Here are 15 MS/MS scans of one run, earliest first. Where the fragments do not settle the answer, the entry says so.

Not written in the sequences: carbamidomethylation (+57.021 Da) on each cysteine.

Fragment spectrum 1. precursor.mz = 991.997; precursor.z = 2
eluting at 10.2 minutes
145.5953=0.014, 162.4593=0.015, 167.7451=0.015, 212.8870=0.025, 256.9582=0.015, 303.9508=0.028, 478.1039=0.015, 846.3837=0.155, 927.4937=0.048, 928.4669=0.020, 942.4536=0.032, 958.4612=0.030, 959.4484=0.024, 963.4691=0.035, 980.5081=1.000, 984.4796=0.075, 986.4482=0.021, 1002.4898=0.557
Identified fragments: no assignments
ID: none found

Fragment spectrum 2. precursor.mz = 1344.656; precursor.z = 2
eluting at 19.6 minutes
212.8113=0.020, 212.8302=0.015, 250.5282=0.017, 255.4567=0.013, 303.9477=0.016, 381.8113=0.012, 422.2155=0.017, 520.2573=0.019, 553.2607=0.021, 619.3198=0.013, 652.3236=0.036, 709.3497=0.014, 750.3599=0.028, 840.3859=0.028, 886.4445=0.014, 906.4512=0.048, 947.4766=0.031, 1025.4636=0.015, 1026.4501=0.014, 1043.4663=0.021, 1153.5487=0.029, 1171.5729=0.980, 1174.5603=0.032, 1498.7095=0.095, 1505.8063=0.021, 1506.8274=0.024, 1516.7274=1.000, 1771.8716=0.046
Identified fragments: no assignments
ID: no confident match

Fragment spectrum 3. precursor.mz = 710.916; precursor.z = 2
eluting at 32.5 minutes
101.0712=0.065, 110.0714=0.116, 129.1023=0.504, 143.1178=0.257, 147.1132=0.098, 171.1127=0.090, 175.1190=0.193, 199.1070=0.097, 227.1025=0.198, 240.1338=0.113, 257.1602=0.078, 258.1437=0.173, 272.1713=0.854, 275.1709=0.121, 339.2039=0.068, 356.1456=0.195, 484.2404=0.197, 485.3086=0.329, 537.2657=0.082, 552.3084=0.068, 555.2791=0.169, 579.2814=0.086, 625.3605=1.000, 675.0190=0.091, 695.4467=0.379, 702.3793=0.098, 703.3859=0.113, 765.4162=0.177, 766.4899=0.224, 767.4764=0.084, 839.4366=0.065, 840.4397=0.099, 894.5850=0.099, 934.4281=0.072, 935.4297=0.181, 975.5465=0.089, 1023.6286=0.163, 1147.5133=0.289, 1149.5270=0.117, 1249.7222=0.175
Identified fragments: 147.1132 y1 +K, 275.1709 y2 +Q, 485.3086 y4 +PI, 695.4467 y6 +PL, 766.4899 y7 +A, 894.5850 y8 +K, 1023.6286 y9 +E, 1249.7222 y11 +PE, 625.3605 y11^2, 171.1127 b2 +AV, 129.1023 y1-18, 257.1602 y2-18, 258.1437 y2-17, 143.1178 a2, 199.1070 internal PE-28, 227.1025 internal PE, 339.2039 internal PIQ, 356.1456 internal PEE, 484.2404 internal PEEK, 555.2791 internal PEEKA, 101.0712 imm. Q
ID: AVPEEKAPLPIQK via the M+1 peak, probability 99%
Modified residues: none; Organism: Mus musculus

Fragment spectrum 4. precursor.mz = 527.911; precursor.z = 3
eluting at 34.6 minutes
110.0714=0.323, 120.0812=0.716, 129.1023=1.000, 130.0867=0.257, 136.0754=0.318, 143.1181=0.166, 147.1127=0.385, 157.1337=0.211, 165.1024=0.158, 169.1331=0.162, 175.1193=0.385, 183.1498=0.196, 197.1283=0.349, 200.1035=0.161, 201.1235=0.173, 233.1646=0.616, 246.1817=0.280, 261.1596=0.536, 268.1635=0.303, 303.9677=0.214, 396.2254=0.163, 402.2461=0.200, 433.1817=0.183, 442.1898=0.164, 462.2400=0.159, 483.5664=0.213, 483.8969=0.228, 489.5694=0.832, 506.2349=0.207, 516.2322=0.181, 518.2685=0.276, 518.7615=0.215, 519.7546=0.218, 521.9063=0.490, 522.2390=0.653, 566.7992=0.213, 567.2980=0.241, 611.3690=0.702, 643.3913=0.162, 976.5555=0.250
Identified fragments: 175.1193 y1 +R, 402.2461 y3 +NI, 643.3913 y5 +QI, 519.7546 y8^2 +D[+37.9469]KN, 489.5694 y12^3, 567.2980 y9-18^2, 521.9063 precursor-18^3, 522.2390 precursor-17^3
ID: DGEEIDKNQINIR with a calcium ion in place of two protons (+37.947 Da); the site is not settled, probability 40%; else other, probability 60%

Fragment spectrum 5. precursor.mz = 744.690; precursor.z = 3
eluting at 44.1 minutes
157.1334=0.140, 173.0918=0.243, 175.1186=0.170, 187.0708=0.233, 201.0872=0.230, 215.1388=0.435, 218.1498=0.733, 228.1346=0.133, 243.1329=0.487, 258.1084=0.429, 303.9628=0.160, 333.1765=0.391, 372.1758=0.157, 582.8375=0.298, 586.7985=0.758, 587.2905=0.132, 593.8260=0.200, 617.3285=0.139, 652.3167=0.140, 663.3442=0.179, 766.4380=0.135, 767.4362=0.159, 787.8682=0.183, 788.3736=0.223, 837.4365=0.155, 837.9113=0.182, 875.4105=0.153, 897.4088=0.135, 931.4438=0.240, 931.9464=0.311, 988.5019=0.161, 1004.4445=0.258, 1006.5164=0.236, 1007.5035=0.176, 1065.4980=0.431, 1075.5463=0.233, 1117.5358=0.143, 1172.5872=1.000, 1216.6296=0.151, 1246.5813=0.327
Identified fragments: 333.1765 y3 +GEK, 1216.6296 y11, 787.8682 y14^2 +NED, 931.4438 y17^2 +GMV, 201.0872 b2 +AE, 258.1084 b3 +G, 173.0918 a2, 788.3736 y14^2 13C, 931.9464 y17^2 13C
ID: AEGLGMVNEDGTVINRQN[+0.9840]GEK, probability 75%; else other, probability 25%

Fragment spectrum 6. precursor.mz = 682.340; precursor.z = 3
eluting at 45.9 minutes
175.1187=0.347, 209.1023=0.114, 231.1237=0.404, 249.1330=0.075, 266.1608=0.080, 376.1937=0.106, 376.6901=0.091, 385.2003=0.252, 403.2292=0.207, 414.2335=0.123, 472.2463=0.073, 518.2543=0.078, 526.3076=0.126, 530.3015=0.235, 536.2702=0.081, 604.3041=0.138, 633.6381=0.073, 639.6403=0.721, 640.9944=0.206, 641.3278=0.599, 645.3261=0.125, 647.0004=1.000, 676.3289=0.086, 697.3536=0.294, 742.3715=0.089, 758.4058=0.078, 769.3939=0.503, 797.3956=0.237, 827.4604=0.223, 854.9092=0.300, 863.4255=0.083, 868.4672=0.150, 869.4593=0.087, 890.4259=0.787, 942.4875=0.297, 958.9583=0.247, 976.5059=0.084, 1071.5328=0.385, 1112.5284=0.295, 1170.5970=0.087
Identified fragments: 175.1187 y1 +R, 530.3015 y4 +NLQ, 645.3261 y5 +D, 758.4058 y6 +I, 604.3041 y10^2, 797.3956 y14^2, 854.9092 y15^2 +D, 890.4259 y16^2 +A, 958.9583 y17^2 +H, 639.6403 y17^3, 266.1608 b2 +KH, 868.4672 y7-18, 249.1330 b2-17, 676.3289 precursor-18^3
ID: KHADSVAELGEQIDNLQR + a sodium ion in place of a proton (+21.982 Da) (site open), probability 90%

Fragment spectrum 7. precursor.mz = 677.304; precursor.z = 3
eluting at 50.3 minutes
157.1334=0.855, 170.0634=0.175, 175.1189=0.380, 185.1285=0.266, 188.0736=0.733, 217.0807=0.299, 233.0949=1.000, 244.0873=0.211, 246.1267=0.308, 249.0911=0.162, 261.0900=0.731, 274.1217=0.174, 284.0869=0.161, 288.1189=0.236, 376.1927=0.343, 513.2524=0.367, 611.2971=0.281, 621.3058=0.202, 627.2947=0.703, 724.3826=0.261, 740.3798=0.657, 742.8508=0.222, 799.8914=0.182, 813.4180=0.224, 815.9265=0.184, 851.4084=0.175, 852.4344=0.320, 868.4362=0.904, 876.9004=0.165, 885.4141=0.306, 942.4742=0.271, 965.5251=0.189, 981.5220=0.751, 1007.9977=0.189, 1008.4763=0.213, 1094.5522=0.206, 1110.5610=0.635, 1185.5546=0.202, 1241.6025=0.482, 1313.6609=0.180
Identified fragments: 175.1189 y1 +R, 376.1927 y3 +SN, 513.2524 y4 +H, 627.2947 y5 +N, 740.3798 y6 +L, 868.4362 y7 +Q, 981.5220 y8 +I, 1110.5610 y9 +E, 1241.6025 y10 +M, 621.3058 y10^2, 742.8508 y12^2 +NE, 885.4141 y15^2 +GDL, 261.0900 b2 +ME, 851.4084 y7-17, 876.9004 y15-17^2, 233.0949 a2
ID: MEGDLNEMEIQLNHSNR, probability 90%
Modified residues: none

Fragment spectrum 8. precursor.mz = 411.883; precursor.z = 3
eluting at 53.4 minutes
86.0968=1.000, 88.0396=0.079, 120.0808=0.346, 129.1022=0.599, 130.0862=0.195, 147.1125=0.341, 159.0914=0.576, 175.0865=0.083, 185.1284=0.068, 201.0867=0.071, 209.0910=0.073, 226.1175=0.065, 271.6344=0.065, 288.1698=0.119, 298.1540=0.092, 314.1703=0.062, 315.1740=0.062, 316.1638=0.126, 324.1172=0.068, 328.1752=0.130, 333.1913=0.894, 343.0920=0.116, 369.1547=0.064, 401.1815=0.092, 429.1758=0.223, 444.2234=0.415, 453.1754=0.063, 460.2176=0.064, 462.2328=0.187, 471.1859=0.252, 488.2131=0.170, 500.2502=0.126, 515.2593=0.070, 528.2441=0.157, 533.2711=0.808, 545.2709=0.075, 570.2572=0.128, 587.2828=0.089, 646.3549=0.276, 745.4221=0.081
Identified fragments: 333.1913 y3 +SAR, 462.2328 y4 +E, 533.2711 y5 +A, 646.3549 y6 +L, 745.4221 y7 +V, 488.2131 b4, 587.2828 b5 +V, 316.1638 y3-17, 444.2234 y4-18, 515.2593 y5-18, 471.1859 b4-17, 570.2572 b5-17, 460.2176 a4, 185.1284 internal LA, 201.0867 internal AE, 314.1703 internal LAE, 86.0968 imm. L/I
ID: ESRN[+0.9840]VLAESAR via the M+1 peak, probability 90%
Modified residues: deamidation on N4

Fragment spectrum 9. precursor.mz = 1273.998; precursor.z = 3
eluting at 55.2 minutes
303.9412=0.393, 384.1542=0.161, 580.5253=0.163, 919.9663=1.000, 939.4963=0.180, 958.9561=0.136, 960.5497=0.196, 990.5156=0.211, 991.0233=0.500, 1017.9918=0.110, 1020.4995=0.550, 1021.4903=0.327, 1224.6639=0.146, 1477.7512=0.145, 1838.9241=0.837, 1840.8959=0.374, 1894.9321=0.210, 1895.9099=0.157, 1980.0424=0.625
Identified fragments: no assignments
ID: no confident match

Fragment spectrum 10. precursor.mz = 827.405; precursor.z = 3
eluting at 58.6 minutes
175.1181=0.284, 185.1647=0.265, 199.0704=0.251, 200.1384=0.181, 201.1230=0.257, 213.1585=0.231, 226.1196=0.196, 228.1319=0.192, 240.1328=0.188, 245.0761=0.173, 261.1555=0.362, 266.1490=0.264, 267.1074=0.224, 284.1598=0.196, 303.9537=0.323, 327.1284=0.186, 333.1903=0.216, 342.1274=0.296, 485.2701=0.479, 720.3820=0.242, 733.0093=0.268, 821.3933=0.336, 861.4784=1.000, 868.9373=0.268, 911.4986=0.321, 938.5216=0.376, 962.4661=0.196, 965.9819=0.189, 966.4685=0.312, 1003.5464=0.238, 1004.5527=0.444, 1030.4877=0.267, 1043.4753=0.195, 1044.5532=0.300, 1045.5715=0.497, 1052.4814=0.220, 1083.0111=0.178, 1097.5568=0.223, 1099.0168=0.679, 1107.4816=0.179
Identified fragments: 261.1555 y2 +NK, 965.9819 y17^2, 1030.4877 y18^2 +E, 1099.0168 y19^2 +H, 284.1598 b2 +[+42.0106]-IQ, 266.1490 b2-18, 1052.4814 b18-17^2, 821.3933 precursor-18^3
ID: [+42.0106]-IQHELEEAEERADIAESQVNK, probability 15%; else [+42.0106]-LQHELEEAEERADIAESQVNK, probability 15%; else other, probability 70%
I/L variants: identical fragment masses.

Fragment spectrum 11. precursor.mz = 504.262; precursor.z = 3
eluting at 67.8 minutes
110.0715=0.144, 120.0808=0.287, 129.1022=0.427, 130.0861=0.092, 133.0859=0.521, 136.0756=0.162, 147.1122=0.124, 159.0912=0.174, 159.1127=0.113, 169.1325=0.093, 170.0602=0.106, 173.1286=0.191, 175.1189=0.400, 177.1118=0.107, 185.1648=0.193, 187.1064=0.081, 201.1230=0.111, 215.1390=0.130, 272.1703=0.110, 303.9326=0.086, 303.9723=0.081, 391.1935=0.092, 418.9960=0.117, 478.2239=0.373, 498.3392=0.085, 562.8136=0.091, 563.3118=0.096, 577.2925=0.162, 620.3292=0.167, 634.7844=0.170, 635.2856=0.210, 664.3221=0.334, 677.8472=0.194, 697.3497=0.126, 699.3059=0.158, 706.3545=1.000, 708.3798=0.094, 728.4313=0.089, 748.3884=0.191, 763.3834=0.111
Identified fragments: 175.1189 y1 +R, 391.1935 y3 +SE, 478.2239 y4 +S, 577.2925 y5 +V, 664.3221 y6 +S, 763.3834 y7 +V, 620.3292 y11^2, 677.8472 y12^2 +D, 706.3545 y13^2 +G, 748.3884 b7, 697.3497 y13-18^2, 129.1022 a2, 159.1127 internal VS-28, 187.1064 internal VS
ID: VGDDLILVSVSSER with a sodium ion in place of a proton (+21.982 Da) (unlocalised), probability 90%

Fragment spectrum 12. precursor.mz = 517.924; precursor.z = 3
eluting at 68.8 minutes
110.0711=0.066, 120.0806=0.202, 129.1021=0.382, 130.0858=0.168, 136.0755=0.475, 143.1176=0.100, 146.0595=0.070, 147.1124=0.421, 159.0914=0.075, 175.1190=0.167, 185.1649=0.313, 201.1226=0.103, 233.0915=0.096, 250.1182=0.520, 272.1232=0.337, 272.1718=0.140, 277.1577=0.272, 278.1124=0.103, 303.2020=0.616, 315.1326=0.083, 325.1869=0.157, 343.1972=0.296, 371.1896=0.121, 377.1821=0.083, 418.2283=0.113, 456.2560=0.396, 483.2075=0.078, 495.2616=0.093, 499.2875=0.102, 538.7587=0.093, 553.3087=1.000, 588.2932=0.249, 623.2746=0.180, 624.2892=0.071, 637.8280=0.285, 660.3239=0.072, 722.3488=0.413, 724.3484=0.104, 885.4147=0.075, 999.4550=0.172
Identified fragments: 175.1190 y1 +R, 272.1718 y2 +P, 456.2560 y4 +PS, 553.3087 y5 +P, 277.1577 y5^2, 538.7587 y9^2, 588.2932 y10^2 +V, 637.8280 y11^2 +V, 278.1124 b2 +NY, 377.1821 b3 +V, 999.4550 b8, 250.1182 a2, 201.1226 internal LS, 136.0755 imm. Y, 159.0914 imm. W
ID: NYVVLSWDPPSPR plus a sodium ion in place of a proton (+21.982 Da), site not determined, probability 90%
Organism: Mus musculus

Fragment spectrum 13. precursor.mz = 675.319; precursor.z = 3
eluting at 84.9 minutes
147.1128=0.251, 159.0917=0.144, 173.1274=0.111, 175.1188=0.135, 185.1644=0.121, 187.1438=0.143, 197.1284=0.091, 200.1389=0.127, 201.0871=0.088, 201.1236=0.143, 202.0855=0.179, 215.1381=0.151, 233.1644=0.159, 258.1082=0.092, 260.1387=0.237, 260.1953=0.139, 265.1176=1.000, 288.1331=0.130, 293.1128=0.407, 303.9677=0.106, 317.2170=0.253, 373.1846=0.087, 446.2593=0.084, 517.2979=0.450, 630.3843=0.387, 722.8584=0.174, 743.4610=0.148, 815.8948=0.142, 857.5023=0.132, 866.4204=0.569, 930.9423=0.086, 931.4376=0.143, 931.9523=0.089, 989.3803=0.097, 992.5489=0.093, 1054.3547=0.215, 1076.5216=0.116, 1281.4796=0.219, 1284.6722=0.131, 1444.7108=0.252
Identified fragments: 147.1128 y1 +K, 260.1953 y2 +L, 317.2170 y3 +G, 446.2593 y4 +E, 517.2979 y5 +A, 630.3843 y6 +I, 743.4610 y7 +L, 857.5023 y8 +N, 1284.6722 y11 +YE[+21.9819]L, 1444.7108 y12 +C, 722.8584 y12^2, 815.8948 y13^2 +W, 866.4204 y14^2 +T, 930.9423 y15^2 +E, 293.1128 b2 +YE, 1054.3547 b7, 1281.4796 b9 +LN, 265.1176 a2, 201.0871 internal AE, 258.1082 internal AEG, 260.1387 internal TW-28, 288.1331 internal TW, 159.0917 imm. W, 931.4376 y15^2 13C
ID: YETWCYELNLIAEGLK plus a sodium ion in place of a proton (+21.982 Da), site not determined, probability 90%
Organism: Mus musculus

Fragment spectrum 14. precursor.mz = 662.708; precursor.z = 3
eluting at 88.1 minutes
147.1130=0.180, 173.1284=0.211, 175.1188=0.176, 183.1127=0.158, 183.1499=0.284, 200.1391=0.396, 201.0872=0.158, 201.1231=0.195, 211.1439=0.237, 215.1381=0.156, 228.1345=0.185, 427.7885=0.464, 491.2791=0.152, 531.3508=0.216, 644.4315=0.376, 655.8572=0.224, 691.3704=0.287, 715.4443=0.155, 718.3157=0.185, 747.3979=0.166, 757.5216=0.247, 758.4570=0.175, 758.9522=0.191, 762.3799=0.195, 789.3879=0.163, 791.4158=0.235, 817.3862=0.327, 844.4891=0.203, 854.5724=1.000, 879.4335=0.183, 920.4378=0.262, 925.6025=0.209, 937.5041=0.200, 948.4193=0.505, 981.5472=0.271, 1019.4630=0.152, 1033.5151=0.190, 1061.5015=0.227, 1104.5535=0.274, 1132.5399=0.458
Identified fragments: 147.1130 y1 +K, 531.3508 y5, 644.4315 y6 +I, 757.5216 y7 +L, 854.5724 y8 +P, 427.7885 y8^2, 925.6025 y9 +A, 228.1345 b2 +IN, 718.3157 b6, 817.3862 b7 +V, 948.4193 b8 +M, 1061.5015 b9 +L, 1132.5399 b10 +A, 200.1391 a2, 789.3879 a7, 1033.5151 a9, 1104.5535 a10, 173.1284 internal IS-28, 183.1127 internal IS-18, 183.1499 internal PL-28, 201.1231 internal IS, 211.1439 internal PL
ID: INQDPQVMLAPLISIALK + a sodium ion in place of a proton (+21.982 Da) (site open), probability 90%
Organism: Mus musculus

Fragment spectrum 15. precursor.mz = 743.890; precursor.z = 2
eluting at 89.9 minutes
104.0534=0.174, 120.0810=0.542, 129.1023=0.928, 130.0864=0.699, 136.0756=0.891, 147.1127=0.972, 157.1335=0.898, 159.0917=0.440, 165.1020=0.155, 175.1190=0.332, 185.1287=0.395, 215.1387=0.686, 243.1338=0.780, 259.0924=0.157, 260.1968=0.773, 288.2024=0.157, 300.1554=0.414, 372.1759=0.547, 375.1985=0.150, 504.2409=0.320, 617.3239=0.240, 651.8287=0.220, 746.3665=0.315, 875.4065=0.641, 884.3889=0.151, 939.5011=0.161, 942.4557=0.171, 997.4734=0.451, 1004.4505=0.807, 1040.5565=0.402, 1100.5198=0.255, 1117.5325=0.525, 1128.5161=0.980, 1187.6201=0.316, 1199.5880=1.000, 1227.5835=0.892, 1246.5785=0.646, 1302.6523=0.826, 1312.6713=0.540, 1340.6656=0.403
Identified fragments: no assignments
ID: no reliable match

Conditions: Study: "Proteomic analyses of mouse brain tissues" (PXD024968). The sample was prepared from Mus musculus. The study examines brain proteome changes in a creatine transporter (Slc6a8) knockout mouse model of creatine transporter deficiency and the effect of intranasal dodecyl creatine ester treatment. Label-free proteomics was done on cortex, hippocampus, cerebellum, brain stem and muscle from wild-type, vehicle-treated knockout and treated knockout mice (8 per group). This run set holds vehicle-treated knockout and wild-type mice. Proteolytic enzyme: trypsin. MS/MS on Q Exactive HF, fragmentation by HCD.